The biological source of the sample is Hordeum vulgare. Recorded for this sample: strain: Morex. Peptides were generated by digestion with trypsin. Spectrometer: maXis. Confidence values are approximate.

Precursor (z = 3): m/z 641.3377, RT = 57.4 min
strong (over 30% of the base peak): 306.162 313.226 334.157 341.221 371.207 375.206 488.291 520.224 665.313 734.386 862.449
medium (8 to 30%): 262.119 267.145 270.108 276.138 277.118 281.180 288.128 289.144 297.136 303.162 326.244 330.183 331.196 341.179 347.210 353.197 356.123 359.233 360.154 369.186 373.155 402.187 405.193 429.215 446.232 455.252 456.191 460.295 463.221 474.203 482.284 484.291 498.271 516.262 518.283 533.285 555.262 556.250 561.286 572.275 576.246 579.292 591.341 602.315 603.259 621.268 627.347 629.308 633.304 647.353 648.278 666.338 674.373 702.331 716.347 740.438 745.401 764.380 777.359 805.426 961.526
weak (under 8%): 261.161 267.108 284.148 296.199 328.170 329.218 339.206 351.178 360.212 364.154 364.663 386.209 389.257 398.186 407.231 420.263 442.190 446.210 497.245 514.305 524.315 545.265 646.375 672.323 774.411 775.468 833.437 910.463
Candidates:
- GGLIFWADTVGASYIHSK (confidence 99%)
Calculated monoisotopic mass: 1920.9734 Da | Error: +9.3 ppm | Bonds covered: 11 of 17 | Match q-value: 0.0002
Peak identities: a4 (313.226), b4 (341.221), y3-18 (353.197), y3 (371.207), int WAD (373.155), int FWA (405.193), a5 (460.295), int WADT (474.203), y4 (484.291), b5 (488.291), int IFWA (518.283), int FWAD (520.224), a6 (646.375), y5 (647.353), b6 (674.373), y6 (734.386), b7 (745.401), y7 (805.426), y8 (862.449), y9 (961.526)